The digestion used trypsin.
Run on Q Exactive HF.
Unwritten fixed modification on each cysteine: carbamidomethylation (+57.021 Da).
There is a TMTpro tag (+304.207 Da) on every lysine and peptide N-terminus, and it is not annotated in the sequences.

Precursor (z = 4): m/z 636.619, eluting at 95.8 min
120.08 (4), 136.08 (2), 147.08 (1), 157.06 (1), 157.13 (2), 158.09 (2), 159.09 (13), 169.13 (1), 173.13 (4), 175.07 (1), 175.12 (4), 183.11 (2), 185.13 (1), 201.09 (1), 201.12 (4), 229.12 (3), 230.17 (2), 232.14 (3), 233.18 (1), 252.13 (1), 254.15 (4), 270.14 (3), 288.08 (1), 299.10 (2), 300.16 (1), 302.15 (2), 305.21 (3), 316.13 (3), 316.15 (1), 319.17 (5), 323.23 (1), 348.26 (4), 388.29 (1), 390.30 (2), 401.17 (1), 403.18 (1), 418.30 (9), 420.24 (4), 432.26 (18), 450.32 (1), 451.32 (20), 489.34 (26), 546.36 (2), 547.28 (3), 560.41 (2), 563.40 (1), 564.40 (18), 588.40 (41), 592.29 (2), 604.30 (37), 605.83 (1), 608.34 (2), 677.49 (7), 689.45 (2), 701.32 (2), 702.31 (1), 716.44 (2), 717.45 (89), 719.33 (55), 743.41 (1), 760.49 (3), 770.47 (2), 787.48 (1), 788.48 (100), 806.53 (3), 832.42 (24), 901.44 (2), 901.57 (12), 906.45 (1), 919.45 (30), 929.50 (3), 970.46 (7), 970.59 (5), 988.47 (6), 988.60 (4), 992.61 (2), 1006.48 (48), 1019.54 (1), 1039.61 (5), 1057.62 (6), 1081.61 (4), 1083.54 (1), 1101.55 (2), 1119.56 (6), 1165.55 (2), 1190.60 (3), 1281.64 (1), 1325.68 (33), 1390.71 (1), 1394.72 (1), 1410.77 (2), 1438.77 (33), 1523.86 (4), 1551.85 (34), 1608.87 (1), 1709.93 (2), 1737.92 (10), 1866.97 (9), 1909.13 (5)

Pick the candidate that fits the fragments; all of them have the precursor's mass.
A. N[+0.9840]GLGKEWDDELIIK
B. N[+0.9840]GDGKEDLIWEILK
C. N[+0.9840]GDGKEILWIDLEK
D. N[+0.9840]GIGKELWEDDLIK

N[+0.9840]GDGKEDLIWEILK, labeled B.

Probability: 99%
Marked peaks:
b9: 1551.85
b8: 1438.77
b7: 1325.68
y1: 451.32
y2: 564.40
W immonium: 159.09
b10: 1737.92
b11: 1866.97
y3: 677.49
b5: 1081.61
a9: 1523.86
b1: 420.24
y4: 806.53
cleaved tag: 305.21
b3: 592.29
a8: 1410.77
y5: 992.61
a10: 1709.93
b6++: 605.83